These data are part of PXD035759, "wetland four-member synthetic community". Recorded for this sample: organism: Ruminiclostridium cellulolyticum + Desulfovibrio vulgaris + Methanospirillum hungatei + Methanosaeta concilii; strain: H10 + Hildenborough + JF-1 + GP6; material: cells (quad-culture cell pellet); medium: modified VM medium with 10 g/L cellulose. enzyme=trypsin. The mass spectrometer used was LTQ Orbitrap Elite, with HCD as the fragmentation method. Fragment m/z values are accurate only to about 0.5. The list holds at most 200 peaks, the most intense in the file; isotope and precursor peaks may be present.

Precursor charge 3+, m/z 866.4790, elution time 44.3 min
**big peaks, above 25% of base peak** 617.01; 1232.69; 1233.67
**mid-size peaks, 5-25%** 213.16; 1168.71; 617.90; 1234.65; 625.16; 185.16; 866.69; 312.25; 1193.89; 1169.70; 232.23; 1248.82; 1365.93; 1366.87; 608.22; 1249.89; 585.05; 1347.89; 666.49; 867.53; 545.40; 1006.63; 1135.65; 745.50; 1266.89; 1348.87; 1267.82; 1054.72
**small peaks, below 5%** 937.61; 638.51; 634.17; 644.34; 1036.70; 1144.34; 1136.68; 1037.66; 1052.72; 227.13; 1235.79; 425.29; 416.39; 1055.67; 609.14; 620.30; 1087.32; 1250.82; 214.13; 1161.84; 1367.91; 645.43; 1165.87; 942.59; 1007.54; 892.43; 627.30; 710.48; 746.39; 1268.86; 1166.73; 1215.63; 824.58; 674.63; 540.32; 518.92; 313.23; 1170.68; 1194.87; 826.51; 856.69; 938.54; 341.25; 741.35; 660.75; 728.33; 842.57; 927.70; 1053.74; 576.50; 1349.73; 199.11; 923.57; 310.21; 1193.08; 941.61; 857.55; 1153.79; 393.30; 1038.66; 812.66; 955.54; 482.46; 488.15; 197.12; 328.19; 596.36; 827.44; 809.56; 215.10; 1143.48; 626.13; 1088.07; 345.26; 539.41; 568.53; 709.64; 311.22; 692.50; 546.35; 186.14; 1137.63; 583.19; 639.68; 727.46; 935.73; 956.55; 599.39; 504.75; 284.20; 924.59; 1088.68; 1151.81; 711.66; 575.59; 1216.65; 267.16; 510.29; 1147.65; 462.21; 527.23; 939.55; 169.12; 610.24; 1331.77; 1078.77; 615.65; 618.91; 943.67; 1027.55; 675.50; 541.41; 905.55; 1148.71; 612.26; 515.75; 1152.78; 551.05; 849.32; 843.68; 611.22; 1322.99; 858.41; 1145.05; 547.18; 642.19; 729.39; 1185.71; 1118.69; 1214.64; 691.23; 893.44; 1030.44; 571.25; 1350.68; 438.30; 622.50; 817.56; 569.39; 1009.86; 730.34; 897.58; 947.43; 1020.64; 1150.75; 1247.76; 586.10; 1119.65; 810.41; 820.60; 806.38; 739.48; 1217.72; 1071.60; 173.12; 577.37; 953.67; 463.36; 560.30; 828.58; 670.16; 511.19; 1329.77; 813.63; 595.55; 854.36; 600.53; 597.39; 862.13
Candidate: VIVIDSTKPVLTVPENM(ox)TVEAIGR (prob. 0.98)
Elemental formula: C114H197N29O37S; Mass error: +0.2 ppm; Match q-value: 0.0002; Order taken from the database: V1-I2, S6-K8, P9-V10, N16-M17, T18-V19, A21-I22, G23-R24
Peak assignments: 232.23: y2; 416.39: y4; 545.40: y5; 745.50: y7; 1006.63: y9; 1135.65: y10; 1232.69: y11; 617.01: y11²⁺; 666.49: y12²⁺; 1087.32: y20²⁺; 213.16: b2; 312.25: b3; 540.32: b5; 856.69: b8; 1052.72: b10; 1165.87: b11; 1266.89: b12; 1365.93: b13; 1215.63: y11-NH3; 710.48: b7-H2O; 1248.82: b12-H2O; 625.16: b12-H2O²⁺; 1347.89: b13-H2O; 185.16: a2; 546.35: y5 isotope; 711.66: b7-H2O isotope; 746.39: y7 isotope; 1007.54: y9 isotope; 1053.74: b10 isotope; 1136.68: y10 isotope; 1216.65: y11-NH3 isotope; 1233.67: y11 isotope; 1267.82: b12 isotope; 1366.87: b13 isotope